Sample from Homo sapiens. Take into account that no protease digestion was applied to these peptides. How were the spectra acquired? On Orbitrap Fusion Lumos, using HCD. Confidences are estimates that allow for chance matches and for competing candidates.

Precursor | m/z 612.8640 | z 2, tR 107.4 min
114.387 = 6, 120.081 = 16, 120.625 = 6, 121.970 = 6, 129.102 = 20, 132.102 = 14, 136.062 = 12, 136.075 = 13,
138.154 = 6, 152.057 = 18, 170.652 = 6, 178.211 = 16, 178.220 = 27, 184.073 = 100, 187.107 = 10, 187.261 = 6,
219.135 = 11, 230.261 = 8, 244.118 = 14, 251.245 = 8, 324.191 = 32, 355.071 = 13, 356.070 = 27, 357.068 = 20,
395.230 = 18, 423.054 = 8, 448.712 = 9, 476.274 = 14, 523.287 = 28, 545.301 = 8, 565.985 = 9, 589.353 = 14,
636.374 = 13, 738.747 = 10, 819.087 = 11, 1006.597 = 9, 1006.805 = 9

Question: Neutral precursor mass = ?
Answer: First m/z − 1.00728, then × 2: 1223.713 Da.

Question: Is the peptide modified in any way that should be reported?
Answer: Yes, it bears cyclisation to pyroglutamate on the N-terminus.

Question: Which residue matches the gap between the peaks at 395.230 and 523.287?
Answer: Gap 128.057: glutamine (Q), residue mass 128.059.

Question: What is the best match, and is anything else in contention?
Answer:
1. [Gln->pyro-Glu]-QVLAQLIKESL | 99%

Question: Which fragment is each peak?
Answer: 324.191 b3 | 523.287 b5 | 395.230 b4 | 589.353 y5 | 132.102 y1 | 476.274 y4 | 636.374 b6 | 219.135 y2 | 1006.597 b9

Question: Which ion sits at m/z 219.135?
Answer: The m/z 219.135 peak is y2, meaning the last 2 residues (SL), charge 1+.

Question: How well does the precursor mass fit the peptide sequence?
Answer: The theoretical m/z is 612.8635, which gives an error of +0.7 ppm.